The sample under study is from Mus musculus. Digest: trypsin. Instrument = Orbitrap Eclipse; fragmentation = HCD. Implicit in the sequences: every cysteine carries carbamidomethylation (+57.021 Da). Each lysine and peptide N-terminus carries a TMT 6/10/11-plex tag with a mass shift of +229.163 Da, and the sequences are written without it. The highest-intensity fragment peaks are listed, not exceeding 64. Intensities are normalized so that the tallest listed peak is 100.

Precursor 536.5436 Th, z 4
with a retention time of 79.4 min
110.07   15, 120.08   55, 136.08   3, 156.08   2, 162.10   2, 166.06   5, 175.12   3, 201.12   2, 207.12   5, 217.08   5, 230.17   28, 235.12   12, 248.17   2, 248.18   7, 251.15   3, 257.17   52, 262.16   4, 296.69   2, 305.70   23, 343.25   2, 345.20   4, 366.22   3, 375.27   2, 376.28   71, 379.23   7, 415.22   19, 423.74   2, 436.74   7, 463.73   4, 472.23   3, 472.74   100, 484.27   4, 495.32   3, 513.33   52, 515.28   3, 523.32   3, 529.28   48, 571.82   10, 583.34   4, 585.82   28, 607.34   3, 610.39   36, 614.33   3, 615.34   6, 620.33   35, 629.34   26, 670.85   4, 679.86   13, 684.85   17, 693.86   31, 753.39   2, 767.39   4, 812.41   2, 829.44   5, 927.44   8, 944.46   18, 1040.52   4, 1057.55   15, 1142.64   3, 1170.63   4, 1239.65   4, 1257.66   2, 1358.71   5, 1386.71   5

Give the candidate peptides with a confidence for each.
DRVNDDLISEFPHK
Match confidence: 99%
Alternatives: nothing close

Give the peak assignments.
y1+ (376.28) | y2+ (513.33) | y2++ (257.17) | y3+ (610.39) | y3++ (305.70) | y4++ (379.23) | b1+ (345.20) | b2++ (251.15) | b5+ (829.44) | b5++ (415.22) | b6+ (944.46) | b6++ (472.74) | b7+ (1057.55) | b7++ (529.28) | b8+ (1170.63) | b8++ (585.82) | b9+ (1257.66) | b9++ (629.34) | b10+ (1386.71) | b10++ (693.86) | b11++ (767.39) | y2-H2O+ (495.32) | b2-NH3+ (484.27) | b3-NH3+ (583.34) | b5-NH3+ (812.41) | b6-NH3+ (927.44) | b6-H2O++ (463.73) | b7-NH3+ (1040.52) | b9-H2O+ (1239.65) | b9-H2O++ (620.33) | b10-H2O++ (684.85) | a8+ (1142.64) | a10+ (1358.71) | internal IS (201.12) | internal PH-CO (207.12) | internal SE (217.08) | internal PH (235.12) | imm. H (110.07) | imm. F (120.08) | intact tag (230.17)

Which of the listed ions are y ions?
y1, y2, y3 and y4.

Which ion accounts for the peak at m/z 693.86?
m/z 693.86, ion b10++, the first 10 residues (DRVNDDLISE), charge 2+.

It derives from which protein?
Disks large homolog 3 (Dlg3, P70175), residues 670 to 683.